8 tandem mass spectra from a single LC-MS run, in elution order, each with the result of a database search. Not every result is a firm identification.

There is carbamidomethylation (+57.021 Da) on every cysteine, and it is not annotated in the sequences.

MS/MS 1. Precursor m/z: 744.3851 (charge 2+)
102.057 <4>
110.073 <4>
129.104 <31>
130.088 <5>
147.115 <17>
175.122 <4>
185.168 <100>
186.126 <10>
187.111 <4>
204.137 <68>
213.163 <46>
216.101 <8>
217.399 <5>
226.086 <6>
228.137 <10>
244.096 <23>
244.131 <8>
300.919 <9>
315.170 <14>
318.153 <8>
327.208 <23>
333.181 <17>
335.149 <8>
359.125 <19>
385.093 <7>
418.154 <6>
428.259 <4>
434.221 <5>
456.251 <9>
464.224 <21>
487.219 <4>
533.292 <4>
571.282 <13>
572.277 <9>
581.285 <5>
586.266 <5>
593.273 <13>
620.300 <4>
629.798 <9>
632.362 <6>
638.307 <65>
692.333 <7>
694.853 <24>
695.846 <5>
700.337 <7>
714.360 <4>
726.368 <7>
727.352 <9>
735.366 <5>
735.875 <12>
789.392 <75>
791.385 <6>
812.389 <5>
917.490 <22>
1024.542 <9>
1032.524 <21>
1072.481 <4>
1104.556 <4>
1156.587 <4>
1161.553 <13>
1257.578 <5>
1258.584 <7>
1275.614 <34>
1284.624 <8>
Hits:
- VINEDKPVEMEGK, probability 99%
Modifications: none; Formula: C63H106N16O23S; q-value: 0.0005; Neutral mass: 1486.756 Da; Residues the ladder does not order: none
Ions assigned:
102.057 → E immonium
129.104 → y1-H2O
130.088 → y1-NH3
147.115 → y1
185.168 → a2
186.126 → y2-H2O
187.111 → y2-NH3
204.137 → y2
213.163 → b2
216.101 → internal NE-CO
226.086 → internal NE-H2O
228.137 → internal IN
244.096 → internal NE
244.131 → internal DK
315.170 → y3-H2O
327.208 → b3
333.181 → y3
359.125 → internal NED
428.259 → a4
456.251 → b4
464.224 → y4
487.219 → internal NEDK
571.282 → b5
572.277 → y10-H2O++
581.285 → y10++
586.266 → internal PVEME
593.273 → y5
629.798 → y11-NH3++
638.307 → y11++
692.333 → y6
694.853 → y12++
735.875 → precursor-NH3++
789.392 → y7
917.490 → y8
1024.542 → b9
1032.524 → y9
1161.553 → y10
1258.584 → y11-NH3
1275.614 → y11
1284.624 → b11

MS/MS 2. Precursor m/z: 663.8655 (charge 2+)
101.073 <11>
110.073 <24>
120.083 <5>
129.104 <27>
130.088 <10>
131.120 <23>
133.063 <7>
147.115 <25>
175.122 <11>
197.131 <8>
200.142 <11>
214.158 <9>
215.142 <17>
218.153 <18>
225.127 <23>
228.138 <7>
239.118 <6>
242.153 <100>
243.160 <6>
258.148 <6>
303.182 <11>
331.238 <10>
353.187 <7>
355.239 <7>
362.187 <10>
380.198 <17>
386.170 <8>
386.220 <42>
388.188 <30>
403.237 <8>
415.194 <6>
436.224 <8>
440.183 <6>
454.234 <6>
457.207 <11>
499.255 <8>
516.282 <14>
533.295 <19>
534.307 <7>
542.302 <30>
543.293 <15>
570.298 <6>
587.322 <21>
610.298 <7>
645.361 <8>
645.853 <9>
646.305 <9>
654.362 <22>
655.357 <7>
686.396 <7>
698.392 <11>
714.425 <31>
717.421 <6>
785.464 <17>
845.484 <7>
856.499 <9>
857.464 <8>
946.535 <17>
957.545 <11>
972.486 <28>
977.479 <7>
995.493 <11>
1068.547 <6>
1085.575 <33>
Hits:
- EIHTQASLDIAK via the M+1 peak, probability 99%
Modifications: none; Formula: C57H96N16O20; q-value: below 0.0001; Neutral mass: 1325.716 Da (M+1 peak); Residues the ladder does not order: E1-I2, A6-D9
Ions assigned:
101.073 → Q immonium
110.073 → H immonium
129.104 → y1-H2O
130.088 → y1-NH3
147.115 → y1
200.142 → y2-H2O
215.142 → a2
218.153 → y2
225.127 → b2-H2O
331.238 → y3
362.187 → b3-H2O
380.198 → b3
388.188 → internal TQAS
533.295 → y10-H2O++
542.302 → y10++
654.362 → precursor-H2O++
717.421 → y7
845.484 → y8
946.535 → y9
977.479 → b9-H2O
995.493 → b9

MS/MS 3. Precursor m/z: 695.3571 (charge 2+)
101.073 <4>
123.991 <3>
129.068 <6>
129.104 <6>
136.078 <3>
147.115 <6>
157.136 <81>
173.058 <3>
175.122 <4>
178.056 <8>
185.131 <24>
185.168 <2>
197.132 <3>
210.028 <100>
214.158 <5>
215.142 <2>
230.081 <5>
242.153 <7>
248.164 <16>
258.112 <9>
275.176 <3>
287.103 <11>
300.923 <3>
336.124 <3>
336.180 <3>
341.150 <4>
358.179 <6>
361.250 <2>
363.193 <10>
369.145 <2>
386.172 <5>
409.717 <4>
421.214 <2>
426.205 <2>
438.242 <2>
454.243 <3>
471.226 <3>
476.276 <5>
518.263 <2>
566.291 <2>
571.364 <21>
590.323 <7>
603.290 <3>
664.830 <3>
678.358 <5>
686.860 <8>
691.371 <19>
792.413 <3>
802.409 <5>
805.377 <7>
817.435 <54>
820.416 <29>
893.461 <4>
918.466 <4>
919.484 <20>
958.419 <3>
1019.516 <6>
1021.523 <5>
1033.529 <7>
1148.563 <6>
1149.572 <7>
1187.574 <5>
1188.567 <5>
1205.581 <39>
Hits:
- AIGN[+0.9840]NVETNLDTK, probability 95%
Modifications: deamidation on N4; Formula: C57H96N16O24; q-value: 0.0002; Neutral mass: 1388.700 Da; Residues the ladder does not order: A1-I2
Ions assigned:
129.104 → y1-H2O
147.115 → y1
157.136 → a2
173.058 → internal GN[+0.9840]
185.131 → b2
214.158 → a3
230.081 → internal N[+0.9840]N
242.153 → b3
248.164 → y2
287.103 → internal GN[+0.9840]N
363.193 → y3
386.172 → internal GN[+0.9840]NV
471.226 → b5
476.276 → y4
590.323 → y5
603.290 → y11++
691.371 → y6
802.409 → y7-H2O
820.416 → y7
919.484 → y8
1033.529 → y9
1148.563 → y10
1149.572 → y10 iso1
1187.574 → y11-H2O
1205.581 → y11

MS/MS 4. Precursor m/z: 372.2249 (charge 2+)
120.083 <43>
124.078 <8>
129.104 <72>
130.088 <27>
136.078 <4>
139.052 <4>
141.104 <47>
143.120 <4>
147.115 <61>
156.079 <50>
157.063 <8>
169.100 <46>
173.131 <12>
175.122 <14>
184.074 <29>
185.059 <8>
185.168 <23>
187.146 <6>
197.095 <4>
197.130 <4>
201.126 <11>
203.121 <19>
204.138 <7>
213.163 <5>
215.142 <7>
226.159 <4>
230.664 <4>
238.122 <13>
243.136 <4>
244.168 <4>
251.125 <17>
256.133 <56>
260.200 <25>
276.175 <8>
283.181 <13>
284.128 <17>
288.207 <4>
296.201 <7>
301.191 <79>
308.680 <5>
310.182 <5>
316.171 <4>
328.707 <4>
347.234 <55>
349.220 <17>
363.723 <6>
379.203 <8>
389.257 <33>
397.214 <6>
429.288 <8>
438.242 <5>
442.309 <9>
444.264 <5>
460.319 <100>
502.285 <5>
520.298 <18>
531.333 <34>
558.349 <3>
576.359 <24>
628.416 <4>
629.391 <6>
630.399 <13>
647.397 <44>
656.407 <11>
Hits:
- DS[-18.0106]VISIK, probability 55%
- D[-18.0106]SVISIK, probability 30%
The doubt is over which residue is modified.
Neutral mass: 742.435 Da
Ions assigned (best match):
129.104 → y1-H2O
130.088 → y1-NH3
147.115 → y1
157.063 → a2
185.059 → b2
230.664 → y4++
256.133 → a3
260.200 → y2
284.128 → b3
347.234 → y3
379.203 → b4-H2O
397.214 → b4
442.309 → y4-H2O
460.319 → y4
628.416 → y6

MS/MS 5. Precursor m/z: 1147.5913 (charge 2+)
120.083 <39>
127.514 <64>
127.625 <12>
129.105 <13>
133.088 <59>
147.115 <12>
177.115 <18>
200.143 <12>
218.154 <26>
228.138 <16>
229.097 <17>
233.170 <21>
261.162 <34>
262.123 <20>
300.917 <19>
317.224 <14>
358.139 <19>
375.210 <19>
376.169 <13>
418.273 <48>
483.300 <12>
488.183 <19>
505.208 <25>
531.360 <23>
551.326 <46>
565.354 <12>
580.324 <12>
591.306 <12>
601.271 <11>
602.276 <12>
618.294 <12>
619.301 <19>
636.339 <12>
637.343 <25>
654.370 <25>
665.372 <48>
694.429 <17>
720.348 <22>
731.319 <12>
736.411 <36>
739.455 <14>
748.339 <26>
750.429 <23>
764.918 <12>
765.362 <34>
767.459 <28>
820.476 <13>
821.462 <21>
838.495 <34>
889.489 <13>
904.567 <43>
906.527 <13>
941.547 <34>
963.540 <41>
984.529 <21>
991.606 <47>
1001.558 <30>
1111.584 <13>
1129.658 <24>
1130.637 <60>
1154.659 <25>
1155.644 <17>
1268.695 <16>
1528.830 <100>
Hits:
- FLFNNEPYNYSPLYITVAK via the M+1 peak, probability 60%
- FLFNN[+0.9840]EPYNYSPLYITVAK, probability 15%
- FLFN[+0.9840]NEPYNYSPLYITVAK, probability 15%
The extra dalton could be deamidation or an isotope peak.
Neutral mass: 2293.168 Da (M+1 peak)
Ions assigned (best match):
120.083 → F immonium
129.105 → y1-H2O
147.115 → y1
200.143 → y2-H2O
218.154 → y2
233.170 → a2
261.162 → b2
317.224 → y3
358.139 → internal NNE
375.210 → internal LFN
376.169 → internal FNN
418.273 → y4
531.360 → y5
619.301 → b5-NH3
694.429 → y6
748.339 → b6-NH3
764.918 → y13++
765.362 → b6
904.567 → y8
991.606 → y9
1154.659 → y10
1268.695 → y11
1528.830 → y13

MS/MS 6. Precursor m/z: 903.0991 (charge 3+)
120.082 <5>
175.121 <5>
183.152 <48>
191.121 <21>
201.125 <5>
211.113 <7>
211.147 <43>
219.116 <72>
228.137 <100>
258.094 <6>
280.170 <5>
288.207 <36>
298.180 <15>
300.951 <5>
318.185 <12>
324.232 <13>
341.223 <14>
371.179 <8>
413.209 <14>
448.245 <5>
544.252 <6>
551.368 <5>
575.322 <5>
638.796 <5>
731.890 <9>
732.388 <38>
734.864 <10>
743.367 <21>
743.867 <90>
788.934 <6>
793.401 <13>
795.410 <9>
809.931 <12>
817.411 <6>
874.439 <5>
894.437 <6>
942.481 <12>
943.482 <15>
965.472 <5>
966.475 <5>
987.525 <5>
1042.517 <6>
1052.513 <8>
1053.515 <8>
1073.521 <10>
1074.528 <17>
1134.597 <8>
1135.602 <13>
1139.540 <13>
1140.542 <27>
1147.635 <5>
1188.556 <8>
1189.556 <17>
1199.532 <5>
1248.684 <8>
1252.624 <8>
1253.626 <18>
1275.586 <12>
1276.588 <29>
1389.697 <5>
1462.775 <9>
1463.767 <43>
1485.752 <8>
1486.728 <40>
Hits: unassigned
Neutral mass: 2706.275 Da

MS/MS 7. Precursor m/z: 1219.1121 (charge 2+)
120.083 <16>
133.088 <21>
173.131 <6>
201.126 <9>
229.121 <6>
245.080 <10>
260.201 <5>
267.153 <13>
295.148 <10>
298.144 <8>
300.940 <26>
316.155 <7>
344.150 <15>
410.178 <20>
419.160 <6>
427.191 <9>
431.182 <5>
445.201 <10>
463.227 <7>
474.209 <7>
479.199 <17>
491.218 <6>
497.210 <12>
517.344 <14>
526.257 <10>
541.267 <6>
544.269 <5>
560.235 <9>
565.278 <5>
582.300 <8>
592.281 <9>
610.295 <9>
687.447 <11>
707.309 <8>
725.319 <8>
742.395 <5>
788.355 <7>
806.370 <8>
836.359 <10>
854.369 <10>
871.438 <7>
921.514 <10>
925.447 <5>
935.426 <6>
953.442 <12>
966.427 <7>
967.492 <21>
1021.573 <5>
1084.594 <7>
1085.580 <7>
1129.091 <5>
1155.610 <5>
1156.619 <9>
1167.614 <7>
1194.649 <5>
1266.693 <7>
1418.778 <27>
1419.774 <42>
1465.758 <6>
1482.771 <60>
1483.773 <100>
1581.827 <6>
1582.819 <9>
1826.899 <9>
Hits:
- FFDSIDEVPTEAYSM[+15.9949]GIGSILK via the M+2 peak, probability 99%
Modifications: oxidation on M15; Formula: C110H167N23O37S; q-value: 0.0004; Neutral mass: 2436.210 Da (M+2 peak); Residues the ladder does not order: P9-E11, S14-M15, G16-I17, G18-I20, L21-K22
Ions assigned:
120.083 → F immonium
260.201 → y2
267.153 → a2
295.148 → b2
298.144 → internal DSI-H2O
316.155 → internal DSI
344.150 → internal DEV
410.178 → b3
431.182 → internal DSID
445.201 → internal SIDE
463.227 → internal FDSI
479.199 → b4-H2O
497.210 → b4
517.344 → y5
582.300 → a5
592.281 → b5-H2O
610.295 → b5
687.447 → y7
707.309 → b6-H2O
725.319 → b6
836.359 → b7-H2O
854.369 → b7
921.514 → y9
925.447 → a8
935.426 → b8-H2O
953.442 → b8
1084.594 → y10
1155.610 → y11
1156.619 → y11 iso1
1418.778 → y14-CH4SO
1419.774 → y14-CH4SO iso1
1465.758 → y14-NH3
1482.771 → y14
1483.773 → y14 iso1
1581.827 → y15
1582.819 → y15 iso1

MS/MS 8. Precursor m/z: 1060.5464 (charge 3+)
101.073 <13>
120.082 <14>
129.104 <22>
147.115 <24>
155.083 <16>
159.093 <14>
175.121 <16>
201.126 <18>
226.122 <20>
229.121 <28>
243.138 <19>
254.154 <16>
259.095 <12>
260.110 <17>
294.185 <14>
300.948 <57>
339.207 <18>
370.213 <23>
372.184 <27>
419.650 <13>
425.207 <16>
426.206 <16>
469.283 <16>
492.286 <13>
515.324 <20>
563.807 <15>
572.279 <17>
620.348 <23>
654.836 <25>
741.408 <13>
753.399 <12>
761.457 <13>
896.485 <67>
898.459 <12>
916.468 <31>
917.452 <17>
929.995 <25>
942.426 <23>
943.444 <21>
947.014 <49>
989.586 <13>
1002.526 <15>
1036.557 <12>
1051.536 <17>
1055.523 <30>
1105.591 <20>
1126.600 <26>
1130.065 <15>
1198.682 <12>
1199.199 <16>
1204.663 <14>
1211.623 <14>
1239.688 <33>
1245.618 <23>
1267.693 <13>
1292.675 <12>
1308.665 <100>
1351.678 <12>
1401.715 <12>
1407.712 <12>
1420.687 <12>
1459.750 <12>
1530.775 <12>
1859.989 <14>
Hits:
- VSQTHLSYPLIIEEMQPGVIFEDEQFK via the M+2 peak, probability 50%
- VSQTHLSYPLIIEEMQ[+0.9840]PGVIFEDEQFK via the M+1 peak, probability 35%
The extra dalton could be deamidation or an isotope peak.
Neutral mass: 3178.617 Da (M+2 peak)
Ions assigned (best match):
101.073 → Q immonium
120.082 → F immonium
129.104 → y1-H2O
147.115 → y1
254.154 → internal PGV
294.185 → y2
372.184 → internal IEE
563.807 → b10++
620.348 → b11++
654.836 → y11++
741.408 → b13++
753.399 → b7
898.459 → b8-H2O
916.468 → b8
942.426 → y7
1055.523 → y8
1126.600 → b10
1239.688 → b11
1308.665 → y11
1530.775 → y26-H2O++

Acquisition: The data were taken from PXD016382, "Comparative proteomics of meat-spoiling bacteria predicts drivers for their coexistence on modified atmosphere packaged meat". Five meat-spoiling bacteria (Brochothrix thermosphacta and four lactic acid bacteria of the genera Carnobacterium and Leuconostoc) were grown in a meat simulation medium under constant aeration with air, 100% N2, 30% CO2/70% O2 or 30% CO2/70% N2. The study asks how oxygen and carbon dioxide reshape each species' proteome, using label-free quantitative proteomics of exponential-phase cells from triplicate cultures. Sample details: material: bacterial cells; medium: meat simulation medium; time: exponential growth phase. The proteins had been digested by trypsin. Instrument: Q Exactive HF-X (fragmentation by HCD).